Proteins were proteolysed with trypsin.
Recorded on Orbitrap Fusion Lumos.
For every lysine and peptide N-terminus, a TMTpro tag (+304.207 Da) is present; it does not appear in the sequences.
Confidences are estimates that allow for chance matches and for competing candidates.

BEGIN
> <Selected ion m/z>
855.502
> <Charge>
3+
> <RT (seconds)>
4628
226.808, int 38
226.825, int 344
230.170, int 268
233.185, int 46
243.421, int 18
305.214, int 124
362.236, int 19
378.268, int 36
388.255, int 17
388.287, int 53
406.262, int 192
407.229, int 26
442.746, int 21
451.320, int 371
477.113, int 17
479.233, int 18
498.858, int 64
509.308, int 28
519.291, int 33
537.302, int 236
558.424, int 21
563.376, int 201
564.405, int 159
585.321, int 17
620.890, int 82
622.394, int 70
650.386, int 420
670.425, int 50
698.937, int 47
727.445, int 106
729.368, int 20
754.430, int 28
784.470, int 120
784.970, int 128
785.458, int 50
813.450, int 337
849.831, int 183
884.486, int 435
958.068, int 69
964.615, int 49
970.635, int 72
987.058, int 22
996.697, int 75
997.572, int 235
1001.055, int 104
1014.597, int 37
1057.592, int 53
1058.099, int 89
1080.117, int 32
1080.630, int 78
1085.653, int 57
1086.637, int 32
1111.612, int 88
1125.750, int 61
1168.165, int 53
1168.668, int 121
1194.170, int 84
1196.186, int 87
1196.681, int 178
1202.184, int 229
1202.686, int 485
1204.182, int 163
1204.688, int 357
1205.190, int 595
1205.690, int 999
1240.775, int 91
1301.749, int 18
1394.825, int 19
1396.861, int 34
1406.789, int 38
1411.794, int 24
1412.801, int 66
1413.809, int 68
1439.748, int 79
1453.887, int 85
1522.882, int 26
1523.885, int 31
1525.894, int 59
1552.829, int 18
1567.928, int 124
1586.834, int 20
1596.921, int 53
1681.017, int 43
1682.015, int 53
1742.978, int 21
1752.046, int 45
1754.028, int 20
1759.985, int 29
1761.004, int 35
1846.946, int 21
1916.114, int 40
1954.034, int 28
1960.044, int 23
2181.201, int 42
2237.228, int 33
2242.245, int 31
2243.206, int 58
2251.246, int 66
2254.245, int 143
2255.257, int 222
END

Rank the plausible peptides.
TMLYAINGGVDEKLK, confident, 99%

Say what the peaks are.
305.214,tag ion
378.268,a1
406.262,b1
451.320,y1
479.233,int MLYA
498.858,y3^2
509.308,a2
519.291,b2-18
537.302,b2
563.376,y4^2
564.405,y2
620.890,y5^2
622.394,a3
650.386,b3
670.425,y6^2
698.937,y7^2
727.445,y8^2
784.470,y9^2
784.970,y9^2 M+1
785.458,a4
813.450,b4
849.831,precursor-17^3
884.486,b5
958.068,y12^2
996.697,y3
997.572,b6
1001.055,b13^2
1014.597,y13^2
1057.592,b14^2
1058.099,b14^2 M+1
1080.117,y14^2
1111.612,b7
1125.750,y4
1240.775,y5
1396.861,y7
1439.748,b11
1453.887,y8
1567.928,y9
1681.017,y10
1682.015,y10 M+1
1752.046,y11

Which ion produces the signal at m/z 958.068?
What appears at m/z 958.068 is y12^2, namely the last 12 residues (YAINGGVDEKLK), charge 2+.